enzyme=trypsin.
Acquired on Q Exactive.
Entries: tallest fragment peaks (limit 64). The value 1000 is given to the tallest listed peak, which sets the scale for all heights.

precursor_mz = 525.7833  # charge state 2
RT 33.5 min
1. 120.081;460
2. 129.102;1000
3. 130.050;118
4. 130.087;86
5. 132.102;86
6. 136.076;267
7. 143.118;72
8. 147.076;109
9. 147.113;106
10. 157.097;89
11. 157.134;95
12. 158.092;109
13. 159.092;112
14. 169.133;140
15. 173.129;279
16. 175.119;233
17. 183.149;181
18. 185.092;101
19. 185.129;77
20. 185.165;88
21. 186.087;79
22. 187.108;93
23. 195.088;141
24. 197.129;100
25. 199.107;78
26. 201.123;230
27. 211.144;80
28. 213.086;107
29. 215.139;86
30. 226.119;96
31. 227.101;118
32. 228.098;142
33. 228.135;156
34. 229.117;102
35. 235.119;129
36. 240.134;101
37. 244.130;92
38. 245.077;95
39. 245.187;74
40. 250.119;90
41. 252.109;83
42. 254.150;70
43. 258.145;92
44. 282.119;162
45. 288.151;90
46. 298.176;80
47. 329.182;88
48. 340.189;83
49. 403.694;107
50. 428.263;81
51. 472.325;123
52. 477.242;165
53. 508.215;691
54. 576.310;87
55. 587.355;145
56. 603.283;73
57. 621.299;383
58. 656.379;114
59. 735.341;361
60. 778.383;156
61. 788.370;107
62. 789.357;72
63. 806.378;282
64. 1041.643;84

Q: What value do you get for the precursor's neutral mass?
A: 1049.552 Da, obtained as 2 × (m/z − 1.00728).

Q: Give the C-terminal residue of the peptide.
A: L/I = leucine or isoleucine.

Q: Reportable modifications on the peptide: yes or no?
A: No, there is none to report.

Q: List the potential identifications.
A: HGSPEINAIL
Est. probability: 99%

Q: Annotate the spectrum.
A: b5 (508.22); b6 (621.30); b7 (735.34); b8 (806.38); b3 (282.12); a8 (778.38); b2 (195.09); b8-H2O (788.37); b8^2 (403.69); y1 (132.10); internal PEI (340.19); y2 (245.19); b6-H2O (603.28); b8-NH3 (789.36)